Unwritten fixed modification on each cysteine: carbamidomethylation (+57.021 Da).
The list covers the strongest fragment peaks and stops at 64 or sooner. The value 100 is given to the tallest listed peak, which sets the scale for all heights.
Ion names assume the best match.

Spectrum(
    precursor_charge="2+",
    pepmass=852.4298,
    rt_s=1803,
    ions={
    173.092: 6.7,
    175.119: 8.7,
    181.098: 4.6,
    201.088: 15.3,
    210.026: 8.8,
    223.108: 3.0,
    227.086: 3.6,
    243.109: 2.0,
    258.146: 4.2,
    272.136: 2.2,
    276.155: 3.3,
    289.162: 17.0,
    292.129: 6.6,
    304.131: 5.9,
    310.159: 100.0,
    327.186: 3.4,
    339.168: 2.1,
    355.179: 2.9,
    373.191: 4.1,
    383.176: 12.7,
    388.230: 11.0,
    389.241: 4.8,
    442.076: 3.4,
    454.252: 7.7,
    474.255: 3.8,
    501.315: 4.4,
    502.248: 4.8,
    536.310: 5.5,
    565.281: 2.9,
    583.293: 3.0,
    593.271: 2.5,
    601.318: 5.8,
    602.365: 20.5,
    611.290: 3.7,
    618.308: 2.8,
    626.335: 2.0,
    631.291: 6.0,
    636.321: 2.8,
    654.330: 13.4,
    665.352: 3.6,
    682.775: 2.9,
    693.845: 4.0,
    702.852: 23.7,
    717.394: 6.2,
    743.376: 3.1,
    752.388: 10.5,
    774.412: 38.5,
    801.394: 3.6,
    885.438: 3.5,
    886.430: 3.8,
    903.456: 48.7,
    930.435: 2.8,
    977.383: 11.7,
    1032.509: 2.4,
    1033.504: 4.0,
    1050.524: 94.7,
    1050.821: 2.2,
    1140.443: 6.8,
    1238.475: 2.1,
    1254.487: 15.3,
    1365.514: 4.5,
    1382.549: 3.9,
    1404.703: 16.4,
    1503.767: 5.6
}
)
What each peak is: [(175.119, "y1 +R"), (289.162, "y2 +N"), (388.230, "y3 +V"), (501.315, "y4 +L"), (602.365, "y5 +T"), (717.394, "y6 +D"), (774.412, "y7 +G"), (903.456, "y8 +E"), (1050.524, "y9 +F"), (1404.703, "y10 +K[Biotin]"), (702.852, "y10++"), (1503.767, "y11 +V"), (752.388, "y11++"), (201.088, "b2 +AE"), (654.330, "b4 +VK[Biotin]"), (801.394, "b5 +F"), (930.435, "b6 +E"), (272.136, "y2-NH3"), (885.438, "y8-H2O"), (886.430, "y8-NH3"), (1032.509, "y9-H2O"), (1033.504, "y9-NH3"), (693.845, "y10-H2O++"), (743.376, "y11-H2O++"), (636.321, "b4-H2O"), (593.271, "b9-H2O++"), (173.092, "a2"), (626.335, "a4"), (454.252, "internal VK[Biotin]"), (474.255, "internal K[Biotin]F-CO"), (502.248, "internal K[Biotin]F"), (565.281, "internal EVK[Biotin]-H2O"), (583.293, "internal EVK[Biotin]"), (601.318, "internal VK[Biotin]F"), (631.291, "internal K[Biotin]FE")]
ID: AEVK[Biotin]FEGDTLVNR (prob. 90%)
Modified residues: biotinylation on K4
Precursor mass error: +6.0 ppm
Share of listed intensity explained: 63%
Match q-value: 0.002
Observed mass: 1702.845 Da

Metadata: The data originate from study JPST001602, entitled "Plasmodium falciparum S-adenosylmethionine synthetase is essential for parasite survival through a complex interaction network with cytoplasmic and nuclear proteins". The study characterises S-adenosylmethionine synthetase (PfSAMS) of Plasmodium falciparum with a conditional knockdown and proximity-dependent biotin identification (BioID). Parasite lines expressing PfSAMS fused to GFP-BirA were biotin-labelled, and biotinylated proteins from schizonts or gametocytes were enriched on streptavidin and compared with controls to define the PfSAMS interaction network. Conditions of this sample: organism: Plasmodium falciparum; strain: NF54; extract: streptavidin pull-down of biotinylated proteins; method: nanoLC-MS/MS Orbitrap Exploris 480 DDA positive mode. Enzyme used for proteolysis: trypsin. The experiment used HCD for fragmentation.